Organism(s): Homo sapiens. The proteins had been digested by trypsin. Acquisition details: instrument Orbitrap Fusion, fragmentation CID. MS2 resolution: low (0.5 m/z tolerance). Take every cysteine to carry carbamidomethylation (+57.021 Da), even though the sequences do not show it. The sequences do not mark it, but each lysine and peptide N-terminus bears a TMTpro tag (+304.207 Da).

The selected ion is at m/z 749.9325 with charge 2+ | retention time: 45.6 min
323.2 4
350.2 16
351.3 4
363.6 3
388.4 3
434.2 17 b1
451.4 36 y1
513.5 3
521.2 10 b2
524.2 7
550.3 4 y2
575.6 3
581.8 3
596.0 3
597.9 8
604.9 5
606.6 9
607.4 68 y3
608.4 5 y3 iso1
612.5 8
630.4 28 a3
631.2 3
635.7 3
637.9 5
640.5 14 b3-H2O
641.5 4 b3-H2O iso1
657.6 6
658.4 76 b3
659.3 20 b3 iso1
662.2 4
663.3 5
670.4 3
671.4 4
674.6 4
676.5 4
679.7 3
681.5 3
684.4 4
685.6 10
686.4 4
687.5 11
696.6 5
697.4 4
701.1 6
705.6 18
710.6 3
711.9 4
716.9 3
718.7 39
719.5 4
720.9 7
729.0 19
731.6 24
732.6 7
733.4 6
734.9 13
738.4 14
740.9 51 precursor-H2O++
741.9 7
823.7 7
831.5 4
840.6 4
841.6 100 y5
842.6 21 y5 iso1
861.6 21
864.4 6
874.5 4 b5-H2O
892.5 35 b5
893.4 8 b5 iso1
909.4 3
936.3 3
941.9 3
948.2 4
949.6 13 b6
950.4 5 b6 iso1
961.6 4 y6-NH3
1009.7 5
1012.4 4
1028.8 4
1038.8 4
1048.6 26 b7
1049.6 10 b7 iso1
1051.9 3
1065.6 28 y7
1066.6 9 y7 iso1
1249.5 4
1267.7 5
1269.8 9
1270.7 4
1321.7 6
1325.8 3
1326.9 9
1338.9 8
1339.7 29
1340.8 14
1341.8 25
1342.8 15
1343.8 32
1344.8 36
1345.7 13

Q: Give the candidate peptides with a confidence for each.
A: ESHPHGVK
Reliability: strong

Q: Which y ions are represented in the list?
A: y1, y2, y3, y5 and y7.

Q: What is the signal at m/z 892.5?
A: The annotation at m/z 892.5 is b5, which stands for the first 5 residues (ESHPH), charge 1+.